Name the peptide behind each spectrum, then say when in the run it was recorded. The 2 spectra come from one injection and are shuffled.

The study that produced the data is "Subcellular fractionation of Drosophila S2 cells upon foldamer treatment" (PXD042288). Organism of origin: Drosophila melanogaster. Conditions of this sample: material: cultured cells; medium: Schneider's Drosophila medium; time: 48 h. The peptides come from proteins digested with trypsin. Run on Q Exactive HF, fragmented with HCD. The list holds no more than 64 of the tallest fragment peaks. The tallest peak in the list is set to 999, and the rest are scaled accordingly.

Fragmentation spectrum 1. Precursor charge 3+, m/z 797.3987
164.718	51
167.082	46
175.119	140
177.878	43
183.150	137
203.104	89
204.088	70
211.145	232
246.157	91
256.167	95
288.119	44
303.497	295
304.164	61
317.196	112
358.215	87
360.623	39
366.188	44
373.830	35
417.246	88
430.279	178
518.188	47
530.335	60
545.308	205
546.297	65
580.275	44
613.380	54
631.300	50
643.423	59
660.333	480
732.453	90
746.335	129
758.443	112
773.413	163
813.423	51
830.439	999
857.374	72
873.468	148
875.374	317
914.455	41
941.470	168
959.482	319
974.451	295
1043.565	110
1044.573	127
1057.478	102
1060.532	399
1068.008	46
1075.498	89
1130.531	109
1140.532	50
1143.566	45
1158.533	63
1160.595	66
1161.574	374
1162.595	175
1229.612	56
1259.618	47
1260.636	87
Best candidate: GVVPLFGSEDEVTTQ(deam)GLDDLAAR
Confidence in the match: confident
Peak annotations:
m/z 175.119: y1
m/z 183.150: internal PL-28
m/z 203.104: internal TT
m/z 211.145: internal PL
m/z 246.157: y2
m/z 256.167: b3
m/z 288.119: internal TQ(deam)G
m/z 317.196: y3
m/z 358.215: internal PLF
m/z 430.279: y4
m/z 545.308: y5
m/z 613.380: b6
m/z 660.333: y6
m/z 773.413: y7
m/z 813.423: y8-17
m/z 830.439: y8
m/z 941.470: y9-18
m/z 959.482: y9
m/z 1060.532: y10
m/z 1068.008: y20^2
m/z 1130.531: b11
m/z 1143.566: y11-18
m/z 1161.574: y11
m/z 1229.612: b12
m/z 1260.636: y12
Retention time: 62.5 min

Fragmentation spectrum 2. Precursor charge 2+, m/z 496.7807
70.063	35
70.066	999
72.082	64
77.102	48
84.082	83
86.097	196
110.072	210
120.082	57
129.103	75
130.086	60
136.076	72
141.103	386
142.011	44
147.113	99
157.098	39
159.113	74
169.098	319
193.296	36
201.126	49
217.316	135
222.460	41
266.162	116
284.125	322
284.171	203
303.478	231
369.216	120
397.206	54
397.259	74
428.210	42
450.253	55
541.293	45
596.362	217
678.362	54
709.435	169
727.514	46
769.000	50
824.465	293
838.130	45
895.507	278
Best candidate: PADIAQLHK
Confidence in the match: confident
Peak annotations:
m/z 70.066: immonium P
m/z 84.082: immonium K-17
m/z 86.097: immonium L/I
m/z 110.072: immonium H
m/z 129.103: y1-18
m/z 130.086: y1-17
m/z 141.103: a2
m/z 147.113: y1
m/z 169.098: b2
m/z 266.162: y2-18
m/z 284.125: b3
m/z 284.171: y2
m/z 369.216: a4
m/z 397.206: b4
m/z 397.259: y3
m/z 596.362: y5
m/z 709.435: y6
m/z 824.465: y7
m/z 895.507: y8
Retention time: 27.9 min